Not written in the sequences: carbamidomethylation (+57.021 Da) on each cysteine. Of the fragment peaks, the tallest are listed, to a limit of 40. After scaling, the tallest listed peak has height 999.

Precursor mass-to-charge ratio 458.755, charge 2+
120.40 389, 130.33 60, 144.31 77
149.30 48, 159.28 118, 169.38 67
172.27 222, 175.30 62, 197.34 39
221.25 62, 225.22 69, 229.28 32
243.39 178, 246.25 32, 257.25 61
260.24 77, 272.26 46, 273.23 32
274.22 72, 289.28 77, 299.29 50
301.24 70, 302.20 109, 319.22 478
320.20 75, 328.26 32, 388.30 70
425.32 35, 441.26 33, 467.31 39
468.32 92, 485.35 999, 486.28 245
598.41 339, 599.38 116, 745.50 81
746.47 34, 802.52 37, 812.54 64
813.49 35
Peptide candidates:
1. NGFLPVGGR, 0.99
Calculated mass: 915.4926 Da | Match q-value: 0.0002 | Protein: 3-methylcrotonyl-CoA carboxylase, putative (Tb08.10K10.840, Q57YQ4) | Location: 362-370 | Organism: Trypanosoma brucei | Observed mass: 915.495 Da | Residues whose order the peaks leave open: none
Annotation:
172.27 b2+
175.30 y1+
243.39 y5++
272.26 y3-NH3+
289.28 y3+
301.24 b3-H2O+
302.20 b3-NH3+
319.22 b3+
388.30 y4+
467.31 y5-H2O+
468.32 y5-NH3+
485.35 y5+
486.28 y5+ isotope
598.41 y6+
599.38 y6+ isotope
745.50 y7+
746.47 y7+ isotope
802.52 y8+

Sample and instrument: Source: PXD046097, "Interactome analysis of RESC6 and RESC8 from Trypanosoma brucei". Source organism: Trypanosoma brucei. The sample: strain: procyclic form 29-13; material: mitochondrial extract; extract: streptavidin pulldown of biotinylated proteins; genotype: RESC6-TurboID, RESC14 RNAi. The peptides come from proteins digested with trypsin. These are HCD spectra acquired on Orbitrap Fusion Lumos. Expect fragment mass errors of up to 0.5 m/z.